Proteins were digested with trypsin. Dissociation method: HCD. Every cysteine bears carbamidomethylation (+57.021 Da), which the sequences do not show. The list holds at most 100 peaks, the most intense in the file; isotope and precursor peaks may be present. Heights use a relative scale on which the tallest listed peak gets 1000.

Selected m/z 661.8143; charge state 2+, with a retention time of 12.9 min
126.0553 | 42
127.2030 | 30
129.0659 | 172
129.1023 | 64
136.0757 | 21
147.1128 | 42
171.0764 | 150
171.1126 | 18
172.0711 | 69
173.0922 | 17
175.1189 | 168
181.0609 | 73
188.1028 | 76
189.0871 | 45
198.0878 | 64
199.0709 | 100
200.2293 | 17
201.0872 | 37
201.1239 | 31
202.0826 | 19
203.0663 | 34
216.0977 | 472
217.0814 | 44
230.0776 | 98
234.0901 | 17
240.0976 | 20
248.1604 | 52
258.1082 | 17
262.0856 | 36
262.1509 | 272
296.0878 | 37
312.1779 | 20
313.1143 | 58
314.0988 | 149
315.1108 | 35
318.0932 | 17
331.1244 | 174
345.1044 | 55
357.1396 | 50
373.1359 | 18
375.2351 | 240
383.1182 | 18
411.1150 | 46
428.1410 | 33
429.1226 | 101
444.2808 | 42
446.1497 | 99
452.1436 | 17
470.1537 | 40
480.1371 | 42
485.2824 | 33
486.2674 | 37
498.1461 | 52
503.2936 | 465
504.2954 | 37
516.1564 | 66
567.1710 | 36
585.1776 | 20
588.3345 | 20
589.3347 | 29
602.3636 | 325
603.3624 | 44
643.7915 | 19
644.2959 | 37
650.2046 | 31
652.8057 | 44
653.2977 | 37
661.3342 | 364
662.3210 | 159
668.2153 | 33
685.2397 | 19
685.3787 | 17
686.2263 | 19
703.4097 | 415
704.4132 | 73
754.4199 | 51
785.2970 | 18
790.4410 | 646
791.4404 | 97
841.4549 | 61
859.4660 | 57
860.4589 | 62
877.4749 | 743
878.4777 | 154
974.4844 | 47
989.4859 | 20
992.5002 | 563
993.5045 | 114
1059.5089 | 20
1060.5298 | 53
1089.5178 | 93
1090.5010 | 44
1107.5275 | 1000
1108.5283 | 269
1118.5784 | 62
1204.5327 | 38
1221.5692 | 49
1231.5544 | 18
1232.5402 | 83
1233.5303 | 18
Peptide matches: {"TNDDSSTVQLSR": "99%"}
Monoisotopic mass: 1321.6110 Da; Matched intensity: 76%; Bonds covered: 11 of 11; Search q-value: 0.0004; Protein match: 28 kDa heat-and acid-stable phosphoprotein (PDAP1, A0A2B4SU68); Measured neutral mass: 1321.614 Da; Termini: one end was not made by the enzyme; Order not fixed by the main ion series: none
What each peak is: ST-H2O internal at 171.0764, y1 at 175.1189, a2 at 188.1028, ST internal at 189.0871, b2-H2O at 198.0878, b2-NH3 at 199.0709, TV internal at 201.1239, ND-CO internal at 202.0826, DS internal at 203.0663, b2 at 216.0977, ND internal at 230.0776, y2 at 262.1509, b3-H2O at 313.1143, b3-NH3 at 314.0988, DDS internal at 318.0932, b3 at 331.1244, NDD internal at 345.1044, y3 at 375.2351, b4-H2O at 428.1410, b4-NH3 at 429.1226, b4 at 446.1497, y4-H2O at 485.2824, y4-NH3 at 486.2674, y4 at 503.2936, y4 isotope at 504.2954, b5-NH3 at 516.1564, y5 at 602.3636, y5 isotope at 603.3624, prec-H2O^2 at 652.8057, prec-NH3^2 at 653.2977, y6 at 703.4097, y6 isotope at 704.4132, y7 at 790.4410, y7 isotope at 791.4404, y8-H2O at 859.4660, y8 at 877.4749, y8 isotope at 878.4777, y9-H2O at 974.4844, y9 at 992.5002, y9 isotope at 993.5045, y10-H2O at 1089.5178, y10-NH3 at 1090.5010, y10 at 1107.5275, y10 isotope at 1108.5283, y11-NH3 at 1204.5327, y11 at 1221.5692